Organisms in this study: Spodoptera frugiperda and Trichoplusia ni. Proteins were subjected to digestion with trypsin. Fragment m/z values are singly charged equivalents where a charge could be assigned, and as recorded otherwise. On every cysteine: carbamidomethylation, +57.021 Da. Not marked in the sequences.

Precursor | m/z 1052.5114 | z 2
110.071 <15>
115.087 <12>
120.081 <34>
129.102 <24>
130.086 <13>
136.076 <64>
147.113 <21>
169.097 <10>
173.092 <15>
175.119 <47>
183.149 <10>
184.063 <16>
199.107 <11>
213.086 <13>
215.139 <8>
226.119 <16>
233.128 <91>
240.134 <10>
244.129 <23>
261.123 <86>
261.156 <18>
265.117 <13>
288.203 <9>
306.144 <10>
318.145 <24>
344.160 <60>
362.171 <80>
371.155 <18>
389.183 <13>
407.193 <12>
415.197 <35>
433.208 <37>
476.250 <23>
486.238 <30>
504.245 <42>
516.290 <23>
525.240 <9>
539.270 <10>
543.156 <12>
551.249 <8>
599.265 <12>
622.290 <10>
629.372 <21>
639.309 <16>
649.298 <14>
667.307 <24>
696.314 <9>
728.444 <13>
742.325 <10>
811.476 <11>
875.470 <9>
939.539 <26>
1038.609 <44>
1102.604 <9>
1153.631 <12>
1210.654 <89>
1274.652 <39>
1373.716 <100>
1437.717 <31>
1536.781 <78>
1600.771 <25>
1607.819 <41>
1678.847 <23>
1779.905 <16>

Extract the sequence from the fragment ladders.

The precursor sits at m/z 1052.5114 with charge 2+, so the neutral mass is 2103.008 Da.

y series, C-terminal residue first, counted from water plus a proton (19.018):
y1 175.119: +156.101 = R
y2 288.203: +113.084 = L/I
y4 516.290: +228.087 = maybe M + P, or N + N; order not shown
y5 629.372: +113.082 = L/I
y6 728.444: +99.072 = V
y7 875.470: +147.026 = M(+15.99)
y9 1102.604: +227.134 = maybe A + R, or L/I + N, or Q + V; order not shown
y11 1274.652: +172.048 = maybe D + G; order not shown
y12 1437.717: +163.065 = Y
y13 1600.771: +163.054 = Y
MH+ minus the last y ion: 503.24 = a gap, left open

b fragments, read from the N-terminus, starting with one proton (1.007):
b2 261.123: +260.116 = maybe L/I + M(+15.99), or P + Y; order not shown
b3 362.171: +101.048 = T
b4 433.208: +71.037 = A
b5 504.245: +71.037 = A
b6 667.307: +163.062 = Y

These steps get as far as [gap 260.116]TAAYY[gap 172.048][gap 227.134]M[Oxidation]VL[gap 228.087]LR, leaving the gaps open. I and L are not distinguished.

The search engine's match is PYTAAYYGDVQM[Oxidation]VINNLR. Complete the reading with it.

- PY: calculated 260.116, observed 260.116
- GD: calculated 172.048, observed 172.048
- VQ: calculated 227.127, observed 227.134
- NN: calculated 228.086, observed 228.087
Whole peptide: calculated 2103.010 Da, measured 2103.008.

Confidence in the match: 99%
Peak identities: y12-CH4SO = 1373.716, a2 = 233.128, y11-CH4SO = 1210.654, b2 = 261.123, b3 = 362.171, y13-CH4SO = 1536.781, imm Y = 136.076, b3-H2O = 344.160, y1 = 175.119, y9-CH4SO = 1038.609, b5 = 504.245, y14-CH4SO = 1607.819, y11 = 1274.652, b4 = 433.208, b4-H2O = 415.197, y12 = 1437.717, b5-H2O = 486.238, y8-CH4SO = 939.539, y13 = 1600.771, b6 = 667.307, y4 = 516.290, int. TAA = 244.129, y15-CH4SO = 1678.847, a5 = 476.250, y5 = 629.372, int. TAA-H2O = 226.119, a6 = 639.309, y16-CH4SO = 1779.905, int. TA = 173.092, b6-H2O = 649.298, y6 = 728.444, int. YT = 265.117, int. YTAA = 407.193, y10-CH4SO = 1153.631, y7-CH4SO = 811.476, int. AAY = 306.144, y9 = 1102.604, y7 = 875.470, y2 = 288.203